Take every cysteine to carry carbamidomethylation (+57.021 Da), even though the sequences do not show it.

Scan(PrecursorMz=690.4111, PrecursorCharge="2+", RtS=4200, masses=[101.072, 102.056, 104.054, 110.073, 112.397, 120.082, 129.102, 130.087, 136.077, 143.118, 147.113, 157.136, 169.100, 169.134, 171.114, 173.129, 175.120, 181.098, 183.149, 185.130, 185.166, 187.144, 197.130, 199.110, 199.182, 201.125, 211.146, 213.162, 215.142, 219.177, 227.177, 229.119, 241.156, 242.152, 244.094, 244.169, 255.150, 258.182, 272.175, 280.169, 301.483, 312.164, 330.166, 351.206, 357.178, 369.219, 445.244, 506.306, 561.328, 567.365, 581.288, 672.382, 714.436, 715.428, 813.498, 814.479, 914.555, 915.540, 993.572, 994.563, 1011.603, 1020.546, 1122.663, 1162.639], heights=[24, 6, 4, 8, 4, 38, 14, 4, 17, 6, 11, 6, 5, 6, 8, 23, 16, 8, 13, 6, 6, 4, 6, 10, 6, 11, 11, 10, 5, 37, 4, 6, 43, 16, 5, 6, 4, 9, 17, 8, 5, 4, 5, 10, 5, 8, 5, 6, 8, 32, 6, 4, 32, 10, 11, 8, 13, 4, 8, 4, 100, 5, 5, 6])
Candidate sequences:
* (fo)-VLQPTVFPVVPR (prob. 75%)
* something unlisted (prob. 25%)
Precursor neutral mass: 1378.808 Da
Fragment ions:
| m/z | ion |
|---|---|
| 1011.603 | y9+ |
| 241.156 | b2+ |
| 120.082 | imm. F |
| 714.436 | y6+ |
| 567.365 | y5+ |
| 101.072 | imm. Q |
| 173.129 | internal TV-CO |
| 272.175 | y2+ |
| 242.152 | internal LQ |
| 175.120 | y1+ |
| 914.555 | y8+ |
| 201.125 | internal TV |
| 813.498 | y7+ |
| 199.110 | internal PT |
| 351.206 | b3-H2O+ |
| 213.162 | a2+ |
| 171.114 | internal PT-CO |
| 369.219 | b3+ |
| 181.098 | internal PT-H2O |
| 561.328 | y10-H2O++ |
| 197.130 | internal PV |
| 169.134 | internal PV-CO |
| 506.306 | y9++ |
| 255.150 | y2-NH3+ |
| 994.563 | y9-NH3+ |

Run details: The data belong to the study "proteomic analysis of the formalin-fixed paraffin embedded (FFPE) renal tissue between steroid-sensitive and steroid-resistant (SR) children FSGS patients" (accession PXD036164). Biological source: Homo sapiens. The protein sample was treated with trypsin for digestion. Setup: Q Exactive HF, HCD.